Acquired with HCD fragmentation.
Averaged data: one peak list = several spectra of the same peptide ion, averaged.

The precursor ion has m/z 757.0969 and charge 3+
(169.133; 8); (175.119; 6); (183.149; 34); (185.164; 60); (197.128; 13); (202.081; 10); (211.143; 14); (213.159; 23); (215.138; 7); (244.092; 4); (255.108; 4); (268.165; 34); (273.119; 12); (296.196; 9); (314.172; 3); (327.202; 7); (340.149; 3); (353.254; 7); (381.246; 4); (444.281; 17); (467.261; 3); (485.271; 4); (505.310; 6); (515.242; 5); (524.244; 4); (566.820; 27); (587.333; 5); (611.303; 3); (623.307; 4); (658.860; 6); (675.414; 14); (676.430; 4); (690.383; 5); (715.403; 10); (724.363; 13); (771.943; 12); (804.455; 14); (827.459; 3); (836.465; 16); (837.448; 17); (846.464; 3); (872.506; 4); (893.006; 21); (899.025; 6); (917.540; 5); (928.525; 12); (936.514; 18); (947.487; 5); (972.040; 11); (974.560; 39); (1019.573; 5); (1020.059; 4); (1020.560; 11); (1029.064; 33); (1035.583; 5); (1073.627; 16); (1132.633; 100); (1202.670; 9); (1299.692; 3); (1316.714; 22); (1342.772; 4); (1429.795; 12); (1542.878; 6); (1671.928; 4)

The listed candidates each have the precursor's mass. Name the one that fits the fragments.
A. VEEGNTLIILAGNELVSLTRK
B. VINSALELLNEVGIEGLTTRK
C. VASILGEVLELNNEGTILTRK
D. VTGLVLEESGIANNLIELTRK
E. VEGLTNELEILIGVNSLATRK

The answer is B.

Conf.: confident
Ion assignments:
mz,ion
505.310,y(4)+
675.414,y(6)+
804.455,y(7)+
917.540,y(8)+
974.560,y(9)+
1073.627,y(10)+
1202.670,y(11)+
1316.714,y(12)+
658.860,y(12)++
1429.795,y(13)+
715.403,y(13)++
1542.878,y(14)+
771.943,y(14)++
1671.928,y(15)+
836.465,y(15)++
893.006,y(16)++
928.525,y(17)++
972.040,y(18)++
1029.064,y(19)++
213.159,b(2)+
327.202,b(3)+
485.271,b(5)+
1299.692,y(12)-NH3+
827.459,y(15)-H2O++
1020.059,y(19)-H2O++
467.261,b(5)-H2O+
185.164,a(2)+
197.128,int LT-H2O
202.081,int NS
215.138,int LT
244.092,int NE
255.108,int NSA-H2O
273.119,int NSA
314.172,int ALE